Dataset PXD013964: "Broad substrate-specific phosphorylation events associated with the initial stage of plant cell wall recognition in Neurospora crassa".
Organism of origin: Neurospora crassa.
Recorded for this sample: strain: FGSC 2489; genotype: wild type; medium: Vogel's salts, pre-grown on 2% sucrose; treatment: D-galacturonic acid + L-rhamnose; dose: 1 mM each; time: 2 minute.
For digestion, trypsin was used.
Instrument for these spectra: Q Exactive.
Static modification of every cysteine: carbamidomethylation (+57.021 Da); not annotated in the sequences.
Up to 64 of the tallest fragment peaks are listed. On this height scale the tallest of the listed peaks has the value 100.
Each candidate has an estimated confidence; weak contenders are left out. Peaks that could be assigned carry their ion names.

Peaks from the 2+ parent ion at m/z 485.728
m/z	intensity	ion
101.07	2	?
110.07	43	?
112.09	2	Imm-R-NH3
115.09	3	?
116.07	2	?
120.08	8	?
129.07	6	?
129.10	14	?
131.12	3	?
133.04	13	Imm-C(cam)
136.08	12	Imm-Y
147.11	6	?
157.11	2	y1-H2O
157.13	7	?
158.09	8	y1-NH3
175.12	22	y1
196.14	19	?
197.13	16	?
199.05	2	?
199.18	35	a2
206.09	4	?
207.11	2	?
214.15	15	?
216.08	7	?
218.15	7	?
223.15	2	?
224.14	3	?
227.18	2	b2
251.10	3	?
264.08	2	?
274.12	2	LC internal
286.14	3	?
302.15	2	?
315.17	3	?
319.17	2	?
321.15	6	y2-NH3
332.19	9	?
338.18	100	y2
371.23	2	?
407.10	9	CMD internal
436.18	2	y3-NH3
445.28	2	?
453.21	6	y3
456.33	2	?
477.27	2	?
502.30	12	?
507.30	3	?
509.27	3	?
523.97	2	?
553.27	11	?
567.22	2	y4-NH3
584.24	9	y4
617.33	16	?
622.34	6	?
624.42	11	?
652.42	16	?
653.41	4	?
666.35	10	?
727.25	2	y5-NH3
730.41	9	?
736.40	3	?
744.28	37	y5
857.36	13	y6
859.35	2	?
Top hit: ILCMDYR
Conf.: 99%
Formula: C41H67N11O12S2 | Intensity explained: 48% | Cleavages seen: 6 of 6 | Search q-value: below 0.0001 | Precursor neutral mass: 969.441 Da